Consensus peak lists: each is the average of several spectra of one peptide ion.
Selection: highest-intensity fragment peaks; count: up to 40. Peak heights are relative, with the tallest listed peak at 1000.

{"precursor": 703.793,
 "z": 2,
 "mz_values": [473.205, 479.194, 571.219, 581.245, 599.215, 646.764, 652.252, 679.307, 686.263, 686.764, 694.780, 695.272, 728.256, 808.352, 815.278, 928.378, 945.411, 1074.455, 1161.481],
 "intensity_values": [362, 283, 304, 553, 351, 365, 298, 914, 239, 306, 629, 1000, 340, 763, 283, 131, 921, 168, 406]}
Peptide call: NMSEHESIC[Carbamidomethyl]GSR
Match probability: 99%
Chemical formula: C53H87N19O22S2
Explained intensity: 90%
Bonds covered: 8 of 11
Order taken from the database: C9-R12
What each peak is:
* 479.194 = y4+
* 679.307 = y6+
* 808.352 = y7+
* 945.411 = y8+
* 473.205 = y8++
* 1074.455 = y9+
* 1161.481 = y10+
* 581.245 = y10++
* 646.764 = y11++
* 599.215 = b5+
* 728.256 = b6+
* 815.278 = b7+
* 928.378 = b8+
* 571.219 = a5+
* 694.780 = prec-H2O++
* 695.272 = prec-NH3++

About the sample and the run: Source species: Zea mays. Ions fragmented via CID.